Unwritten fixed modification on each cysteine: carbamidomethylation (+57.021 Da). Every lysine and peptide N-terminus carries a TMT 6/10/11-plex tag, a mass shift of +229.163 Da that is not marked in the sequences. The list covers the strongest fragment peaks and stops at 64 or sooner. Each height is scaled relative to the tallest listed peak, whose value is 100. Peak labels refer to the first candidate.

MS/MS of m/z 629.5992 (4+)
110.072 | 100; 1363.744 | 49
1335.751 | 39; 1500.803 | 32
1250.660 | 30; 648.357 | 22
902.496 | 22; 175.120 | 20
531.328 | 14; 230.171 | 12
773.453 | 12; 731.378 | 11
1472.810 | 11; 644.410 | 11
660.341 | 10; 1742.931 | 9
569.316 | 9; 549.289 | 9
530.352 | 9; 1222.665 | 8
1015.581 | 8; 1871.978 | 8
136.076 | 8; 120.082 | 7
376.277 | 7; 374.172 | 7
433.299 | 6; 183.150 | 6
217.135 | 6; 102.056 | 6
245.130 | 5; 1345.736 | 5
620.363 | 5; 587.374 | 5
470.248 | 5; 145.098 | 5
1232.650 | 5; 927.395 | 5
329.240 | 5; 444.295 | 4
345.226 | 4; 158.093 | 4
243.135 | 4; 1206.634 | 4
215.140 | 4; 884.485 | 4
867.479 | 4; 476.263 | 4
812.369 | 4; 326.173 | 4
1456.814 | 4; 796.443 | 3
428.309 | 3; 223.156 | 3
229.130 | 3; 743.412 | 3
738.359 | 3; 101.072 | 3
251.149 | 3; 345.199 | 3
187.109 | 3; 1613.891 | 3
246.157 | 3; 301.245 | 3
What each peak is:
m/z 175.120: y1 +R
m/z 246.157: y2 +A
m/z 345.226: y3 +V
m/z 444.295: y4 +V
m/z 531.328: y5 +S
m/z 644.410: y6 +L
m/z 773.453: y7 +E
m/z 902.496: y8 +E
m/z 1015.581: y9 +I
m/z 329.240: b1 +V
m/z 428.309: b2 +V
m/z 743.412: b5 +AED
m/z 1250.660: b9
m/z 1363.744: b10 +I
m/z 1500.803: b11 +H
m/z 1613.891: b12 +I
m/z 1742.931: b13 +E
m/z 1871.978: b14 +E
m/z 158.093: y1-NH3
m/z 229.130: y2-NH3
m/z 884.485: y8-H2O
m/z 1232.650: b9-H2O
m/z 1345.736: b10-H2O
m/z 301.245: a1
m/z 1222.665: a9
m/z 1335.751: a10
m/z 1472.810: a11
m/z 187.109: int. SV
m/z 215.140: int. IE-CO
m/z 223.156: int. IH-CO
m/z 243.135: int. IE
m/z 251.149: int. IH
m/z 102.056: immonium E
m/z 110.072: immonium H
m/z 136.076: immonium Y
m/z 230.171: intact tag
Leading candidate: VVAEDRYTSIHIEELSVVAR [99%]
Chemical formula: C108[13C]4H184N29[15N]O35 | Mass error: +1.3 ppm | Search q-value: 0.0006 | Source protein: DNA-directed RNA polymerase subunit beta (rpoB, Q0K606) | Location: 828-847 | Protein's organism: Cupriavidus necator

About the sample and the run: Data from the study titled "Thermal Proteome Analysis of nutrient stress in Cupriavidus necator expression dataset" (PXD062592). The sample was obtained from Cupriavidus necator H16. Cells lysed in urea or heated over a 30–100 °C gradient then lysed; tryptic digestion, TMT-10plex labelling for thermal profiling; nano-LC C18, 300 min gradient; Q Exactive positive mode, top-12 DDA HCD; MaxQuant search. Digestion: trypsin. Spectrometer: Q Exactive. Peaks come from MaxQuant's processed lists, in which most multiply charged fragments are given as 1+.